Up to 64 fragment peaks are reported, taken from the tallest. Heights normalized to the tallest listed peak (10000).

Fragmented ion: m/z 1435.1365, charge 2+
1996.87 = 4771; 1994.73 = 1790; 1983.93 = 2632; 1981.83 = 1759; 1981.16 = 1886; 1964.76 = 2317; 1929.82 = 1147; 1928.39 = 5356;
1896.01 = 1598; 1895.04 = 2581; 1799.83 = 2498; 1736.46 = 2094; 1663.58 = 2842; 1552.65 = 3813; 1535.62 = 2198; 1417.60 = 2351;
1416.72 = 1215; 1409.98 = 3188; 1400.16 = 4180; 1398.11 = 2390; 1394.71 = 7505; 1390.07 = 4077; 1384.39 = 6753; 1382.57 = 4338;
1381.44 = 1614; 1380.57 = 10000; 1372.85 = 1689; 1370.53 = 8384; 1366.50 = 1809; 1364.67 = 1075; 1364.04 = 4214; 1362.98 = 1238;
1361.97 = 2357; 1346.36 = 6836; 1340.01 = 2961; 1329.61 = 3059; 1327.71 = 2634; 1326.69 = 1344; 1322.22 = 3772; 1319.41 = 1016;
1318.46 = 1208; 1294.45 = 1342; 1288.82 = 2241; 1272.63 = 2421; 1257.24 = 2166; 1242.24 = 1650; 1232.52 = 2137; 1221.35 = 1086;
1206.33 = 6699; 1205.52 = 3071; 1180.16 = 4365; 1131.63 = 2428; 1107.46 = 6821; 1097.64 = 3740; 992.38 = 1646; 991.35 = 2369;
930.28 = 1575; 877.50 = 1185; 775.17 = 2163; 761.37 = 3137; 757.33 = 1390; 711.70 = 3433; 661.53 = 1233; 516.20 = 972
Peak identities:
y26^2 1370.53
b12 1206.33
y21^2 1097.64
y7 761.37
y15 1663.58
y9 991.35
y19-17 1964.76
b7 775.17
y19 1981.83
y9 iso1 992.38
b7-18 757.33
y12 1318.46
y12 iso1 1319.41
Proposed sequence: EVVNSM[Oxidation]VISSGSTEDNVNDDGNTQDVK [90%]
Formula: C113H185N33O52S | Theoretical neutral mass: 2868.2567 Da | Precursor mass error: +0.6 ppm | Explained intensity: 20% | Backbone bonds with an ion: 8 of 26 | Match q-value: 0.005 | Species: Ceratopteris richardii

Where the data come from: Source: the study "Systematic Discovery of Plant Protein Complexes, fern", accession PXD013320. The specimen is from Ceratopteris richardii. Sample details: run type: fraction series; material: frond extract; extract: native extract, size exclusion chromatography. The enzyme used for digestion was trypsin. These spectra were measured on Orbitrap Fusion. Fragment tolerance: 0.5 m/z.